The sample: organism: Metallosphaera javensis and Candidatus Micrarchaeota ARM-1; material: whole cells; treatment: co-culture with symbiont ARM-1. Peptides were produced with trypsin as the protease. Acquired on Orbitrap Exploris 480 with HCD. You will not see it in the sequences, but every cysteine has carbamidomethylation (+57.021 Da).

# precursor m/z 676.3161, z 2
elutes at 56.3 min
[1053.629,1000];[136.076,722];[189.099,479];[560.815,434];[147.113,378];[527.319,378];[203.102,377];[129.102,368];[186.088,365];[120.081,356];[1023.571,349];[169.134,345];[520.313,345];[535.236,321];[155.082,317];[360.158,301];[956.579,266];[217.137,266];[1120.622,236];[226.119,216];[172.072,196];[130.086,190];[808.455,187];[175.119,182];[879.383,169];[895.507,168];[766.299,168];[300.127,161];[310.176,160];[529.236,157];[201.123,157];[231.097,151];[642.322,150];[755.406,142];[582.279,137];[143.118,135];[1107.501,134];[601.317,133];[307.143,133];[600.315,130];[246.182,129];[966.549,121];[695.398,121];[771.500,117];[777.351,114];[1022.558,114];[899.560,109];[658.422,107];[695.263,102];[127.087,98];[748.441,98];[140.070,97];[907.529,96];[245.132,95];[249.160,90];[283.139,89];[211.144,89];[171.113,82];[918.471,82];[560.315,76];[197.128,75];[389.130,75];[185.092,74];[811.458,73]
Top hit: LMDILACPMCK (50%); alternatively LMDLLACPMCK (50%)
Mass alone cannot separate the I and L versions.
Precursor neutral mass: 1350.618 Da
Ions assigned for the leading candidate:
  147.113 y1 +K
  307.143 y2 +C
  535.236 y4 +PM
  695.263 y5 +C
  766.299 y6 +A
  879.383 y7 +L
  1107.501 y9 +DI
  245.132 b2 +LM
  360.158 b3 +D
  129.102 y1-H2O
  130.086 y1-NH3
  217.137 a2
Apparently also in the isolation window: GGGQPGGALADLIVK (2+), giving b3 172.072, y2 246.182, b4 300.127, y7 771.500, y9 899.560, y10 956.579, y11 1053.629